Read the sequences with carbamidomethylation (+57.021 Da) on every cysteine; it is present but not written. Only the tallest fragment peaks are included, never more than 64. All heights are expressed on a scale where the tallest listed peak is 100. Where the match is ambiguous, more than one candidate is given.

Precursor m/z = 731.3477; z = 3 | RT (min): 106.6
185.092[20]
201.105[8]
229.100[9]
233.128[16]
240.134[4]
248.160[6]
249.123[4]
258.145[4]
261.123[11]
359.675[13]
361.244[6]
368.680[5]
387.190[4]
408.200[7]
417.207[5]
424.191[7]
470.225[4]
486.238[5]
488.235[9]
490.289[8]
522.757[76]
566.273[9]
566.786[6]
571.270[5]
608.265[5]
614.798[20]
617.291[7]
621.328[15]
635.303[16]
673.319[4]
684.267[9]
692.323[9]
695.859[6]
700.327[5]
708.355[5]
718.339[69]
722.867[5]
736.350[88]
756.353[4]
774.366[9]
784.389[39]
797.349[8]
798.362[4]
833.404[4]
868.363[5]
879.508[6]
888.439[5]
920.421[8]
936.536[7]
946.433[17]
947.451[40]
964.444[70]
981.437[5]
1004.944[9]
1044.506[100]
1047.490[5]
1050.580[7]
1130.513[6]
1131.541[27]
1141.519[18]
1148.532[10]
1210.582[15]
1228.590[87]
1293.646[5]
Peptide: KEETFTPMPSPYYMELTK
Confidence in the match: confident
Formula: C100H150N20O31S2 | Explained intensity: 85% | Protein's organism: Homo sapiens
Identified fragments: 1044.506 y8, 736.350 b6, 1228.590 y10, 522.757 y8²⁺, 964.444 b8, 718.339 b6-H2O, 947.451 y7, 784.389 y6, 1131.541 y9, 185.092 b3-H2O²⁺, 614.798 y10²⁺, 946.433 b8-H2O, 233.128 int PY-CO, 635.303 b5, 1210.582 y10-H2O, 621.328 y5, 359.675 b6-H2O²⁺, 261.123 int PY, 1148.532 b10, 684.267 int PYYME, 488.235 b4, 229.100 int PM, 566.273 y9²⁺, 490.289 y4, 797.349 int PYYMEL, 201.105 int PM-CO, 408.200 b7-H2O²⁺, 617.291 b5-H2O, 361.244 y3, 248.160 y2, 1130.513 b10-H2O, 417.207 b7²⁺, 368.680 b6²⁺, 708.355 a6, 833.404 b7, 470.225 b4-H2O, 258.145 b2, 240.134 b2-H2O, 249.123 int TF, 387.190 b3

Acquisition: Sample organism: Homo sapiens. Digestion enzyme: trypsin. The fragmentation method was HCD.